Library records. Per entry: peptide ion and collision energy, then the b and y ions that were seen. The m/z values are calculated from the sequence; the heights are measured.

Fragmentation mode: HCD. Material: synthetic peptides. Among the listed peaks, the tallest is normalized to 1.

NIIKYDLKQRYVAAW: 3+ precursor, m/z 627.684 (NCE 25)
838.978 -> 1.000 (b(14)^2)
205.097 -> 0.851 (y(1))
827.459 -> 0.759 (y(13)^2)
228.134 -> 0.506 (b(2))
567.825 -> 0.494 (y(9)^2)
803.459 -> 0.471 (b(13)^2)
276.134 -> 0.333 (y(2))
747.404 -> 0.299 (b(6))
770.917 -> 0.230 (y(12)^2)
767.941 -> 0.184 (b(12)^2)
341.218 -> 0.149 (b(3))
706.870 -> 0.092 (y(11)^2)
893.463 -> 0.069 (y(7))
765.404 -> 0.057 (y(6))
347.171 -> 0.046 (y(3))
511.283 -> 0.046 (y(8)^2)
718.406 -> 0.046 (b(11)^2)
632.377 -> 0.034 (b(5))
860.488 -> 0.034 (b(7))
558.824 -> 0.023 (b(9)^2)
609.303 -> 0.023 (y(5))
636.875 -> 0.023 (b(10)^2)
884.001 -> 0.023 (y(14)^2)
625.338 -> 0.011 (y(10)^2)

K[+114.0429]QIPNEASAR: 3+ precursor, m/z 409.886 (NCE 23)
333.188 -> 1.000 (y(3))
404.225 -> 0.850 (y(4))
484.288 -> 0.850 (b(3))
372.685 -> 0.470 (y(7)^2)
371.204 -> 0.400 (b(2))
533.268 -> 0.350 (y(5))
695.383 -> 0.300 (b(5))
744.363 -> 0.250 (y(7))
412.717 -> 0.190 (b(6)^2)
647.311 -> 0.140 (y(6))
824.426 -> 0.140 (b(6))
246.156 -> 0.100 (y(2))
429.227 -> 0.070 (y(8)^2)
581.341 -> 0.070 (b(4))
348.195 -> 0.060 (b(5)^2)
175.119 -> 0.050 (y(1))
291.174 -> 0.040 (b(4)^2)
167.098 -> 0.030 (y(3)^2)
202.616 -> 0.030 (y(4)^2)
448.235 -> 0.030 (b(7)^2)
186.106 -> 0.020 (b(2)^2)
242.648 -> 0.020 (b(3)^2)
267.138 -> 0.010 (y(5)^2)

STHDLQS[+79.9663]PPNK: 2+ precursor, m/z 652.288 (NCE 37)
455.261 -> 1.000 (y(4))
441.173 -> 0.380 (b(4))
358.208 -> 0.290 (y(3))
554.257 -> 0.170 (b(5))
863.402 -> 0.130 (y(7))
147.113 -> 0.110 (y(1))
558.248 -> 0.100 (y(9)^2)
261.156 -> 0.090 (y(2))

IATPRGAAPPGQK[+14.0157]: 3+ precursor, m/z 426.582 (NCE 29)
582.828 -> 1.000 (y(12)^2)
547.309 -> 0.630 (y(11)^2)
496.785 -> 0.200 (y(10)^2)
443.261 -> 0.140 (y(4))
185.128 -> 0.090 (b(2))
270.661 -> 0.080 (y(5)^2)
540.314 -> 0.080 (y(5))
738.426 -> 0.060 (b(8))
739.410 -> 0.040 (y(8))
161.128 -> 0.030 (y(1))
289.187 -> 0.010 (y(2))
346.208 -> 0.010 (y(3))

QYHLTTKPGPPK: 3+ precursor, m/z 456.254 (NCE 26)
495.293 -> 1.000 (y(5))
248.150 -> 0.590 (y(5)^2)
538.317 -> 0.290 (y(10)^2)
341.218 -> 0.200 (y(3))
398.240 -> 0.160 (y(4))
724.435 -> 0.150 (y(7))
469.787 -> 0.140 (y(9)^2)
413.245 -> 0.130 (y(8)^2)
825.483 -> 0.130 (y(8))
147.113 -> 0.110 (y(1))
244.166 -> 0.100 (y(2))
610.825 -> 0.100 (b(11)^2)
619.848 -> 0.100 (y(11)^2)
429.188 -> 0.060 (b(3))
744.367 -> 0.060 (b(6))
938.567 -> 0.050 (y(9))
292.129 -> 0.040 (b(2))
312.197 -> 0.020 (y(6)^2)
362.721 -> 0.020 (y(7)^2)
542.272 -> 0.020 (b(4))
562.298 -> 0.020 (b(10)^2)
623.388 -> 0.020 (y(6))
643.320 -> 0.020 (b(5))

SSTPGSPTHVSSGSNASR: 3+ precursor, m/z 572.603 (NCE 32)
720.845 -> 1.000 (y(15)^2)
765.349 -> 0.350 (y(8))
672.319 -> 0.230 (y(14)^2)
600.292 -> 0.220 (y(12)^2)
864.417 -> 0.150 (y(9))
678.317 -> 0.130 (y(7))
643.808 -> 0.110 (y(13)^2)
501.242 -> 0.100 (y(10)^2)
591.284 -> 0.090 (y(6))
771.369 -> 0.080 (y(16)^2)
1001.476 -> 0.060 (y(10))
175.071 -> 0.040 (b(2))
175.119 -> 0.030 (y(1))
432.712 -> 0.030 (y(9)^2)
534.263 -> 0.020 (y(5))